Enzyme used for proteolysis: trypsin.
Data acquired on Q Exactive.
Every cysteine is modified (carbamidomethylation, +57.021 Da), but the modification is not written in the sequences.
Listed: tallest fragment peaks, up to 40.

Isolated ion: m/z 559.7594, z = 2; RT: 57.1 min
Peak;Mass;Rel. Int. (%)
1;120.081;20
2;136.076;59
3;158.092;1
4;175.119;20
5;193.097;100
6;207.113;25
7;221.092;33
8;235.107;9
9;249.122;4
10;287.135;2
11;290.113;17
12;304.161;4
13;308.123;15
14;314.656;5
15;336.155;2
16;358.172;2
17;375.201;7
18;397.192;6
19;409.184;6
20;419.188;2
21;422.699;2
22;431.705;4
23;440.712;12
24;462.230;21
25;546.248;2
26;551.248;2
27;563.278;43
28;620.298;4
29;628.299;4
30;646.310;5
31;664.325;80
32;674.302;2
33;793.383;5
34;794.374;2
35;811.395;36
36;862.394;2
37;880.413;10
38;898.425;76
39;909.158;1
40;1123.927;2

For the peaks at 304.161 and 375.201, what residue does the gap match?
Delta = 71.040; match: alanine (A) (residue mass 71.037).

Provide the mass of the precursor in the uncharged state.
Mass (neutral) 1117.504 Da, computed as (m/z − 1.00728) × 2.

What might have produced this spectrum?
#1 GYSFTTSAER (prob. 99%)

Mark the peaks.
120.081 = imm F; 136.076 = imm Y; 158.092 = y1-NH3; 175.119 = y1; 193.097 = a2; 207.113 = internal SF-CO; 221.092 = b2; 235.107 = internal SF; 249.122 = internal FT; 287.135 = y2-NH3; 290.113 = b3-H2O; 304.161 = y2; 308.123 = b3; 336.155 = internal SFT; 358.172 = y3-NH3; 375.201 = y3; 397.192 = y7-H2O++; 440.712 = y8-H2O++; 462.230 = y4; 546.248 = y5-NH3; 551.248 = prec-NH3++; 563.278 = y5; 646.310 = y6-H2O; 664.325 = y6; 793.383 = y7-H2O; 794.374 = y7-NH3; 811.395 = y7; 880.413 = y8-H2O; 898.425 = y8

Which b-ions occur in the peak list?
b2 and b3.

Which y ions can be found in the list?
y1, y2, y3, y4, y5, y6, y7 and y8.

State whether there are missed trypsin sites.
None present.